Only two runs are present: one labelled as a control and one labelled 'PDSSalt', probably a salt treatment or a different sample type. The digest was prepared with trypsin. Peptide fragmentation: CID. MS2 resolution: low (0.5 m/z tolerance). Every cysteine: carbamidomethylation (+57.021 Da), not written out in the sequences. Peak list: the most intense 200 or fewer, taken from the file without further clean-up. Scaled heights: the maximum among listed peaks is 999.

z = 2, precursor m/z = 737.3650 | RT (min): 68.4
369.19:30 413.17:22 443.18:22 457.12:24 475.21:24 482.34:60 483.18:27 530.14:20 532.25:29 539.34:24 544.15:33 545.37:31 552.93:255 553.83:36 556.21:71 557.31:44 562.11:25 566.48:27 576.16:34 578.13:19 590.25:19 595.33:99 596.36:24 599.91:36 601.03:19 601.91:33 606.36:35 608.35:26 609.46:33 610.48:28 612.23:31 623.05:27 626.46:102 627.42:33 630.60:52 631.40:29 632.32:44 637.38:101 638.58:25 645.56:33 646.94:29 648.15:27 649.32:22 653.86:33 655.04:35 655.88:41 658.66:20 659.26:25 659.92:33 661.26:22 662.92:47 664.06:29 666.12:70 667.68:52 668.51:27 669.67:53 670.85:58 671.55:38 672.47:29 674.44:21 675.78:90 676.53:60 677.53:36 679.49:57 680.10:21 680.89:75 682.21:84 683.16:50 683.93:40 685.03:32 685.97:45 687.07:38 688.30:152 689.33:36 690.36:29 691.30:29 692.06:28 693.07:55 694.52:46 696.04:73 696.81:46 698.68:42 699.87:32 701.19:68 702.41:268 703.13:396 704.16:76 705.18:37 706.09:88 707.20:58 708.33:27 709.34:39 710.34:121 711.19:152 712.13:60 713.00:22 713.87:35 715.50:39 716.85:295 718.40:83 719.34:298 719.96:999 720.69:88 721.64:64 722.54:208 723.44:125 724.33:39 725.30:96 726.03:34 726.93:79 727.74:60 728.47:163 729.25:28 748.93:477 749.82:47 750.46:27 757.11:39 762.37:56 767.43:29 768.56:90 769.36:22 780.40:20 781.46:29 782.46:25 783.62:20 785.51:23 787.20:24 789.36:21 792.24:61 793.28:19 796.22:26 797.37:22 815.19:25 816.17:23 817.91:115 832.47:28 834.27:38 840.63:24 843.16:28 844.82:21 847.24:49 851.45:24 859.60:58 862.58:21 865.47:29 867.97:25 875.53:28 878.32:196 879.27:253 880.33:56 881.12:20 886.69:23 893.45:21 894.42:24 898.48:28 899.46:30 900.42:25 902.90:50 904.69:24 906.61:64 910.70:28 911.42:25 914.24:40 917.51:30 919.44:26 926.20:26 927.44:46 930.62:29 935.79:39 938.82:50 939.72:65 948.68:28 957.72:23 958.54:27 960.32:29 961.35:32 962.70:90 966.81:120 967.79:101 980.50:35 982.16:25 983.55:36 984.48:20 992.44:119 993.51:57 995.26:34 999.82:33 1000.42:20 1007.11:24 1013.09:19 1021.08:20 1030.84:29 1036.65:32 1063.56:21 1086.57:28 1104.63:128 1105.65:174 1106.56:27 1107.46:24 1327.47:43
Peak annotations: y7 at 879.27; y8 at 992.44; y9 at 1105.65; y11^2 at 637.38; b4 at 369.19; b5 at 482.34; b6 at 595.33; b7 at 682.21; b9 at 898.48; parent-18^2 at 728.47; b6 13C at 596.36; y8 13C at 993.51; y9 13C at 1106.56
Candidate: (ac)-ASPALISDTDQWK
Estimated confidence: high, 90%
Close rivals: n/a
Theoretical neutral mass: 1472.7147 Da; Precursor error: +0.5 ppm; Explained intensity: 10%; Cleavages seen: 6 of 12; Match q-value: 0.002; Neutral mass: 1472.715 Da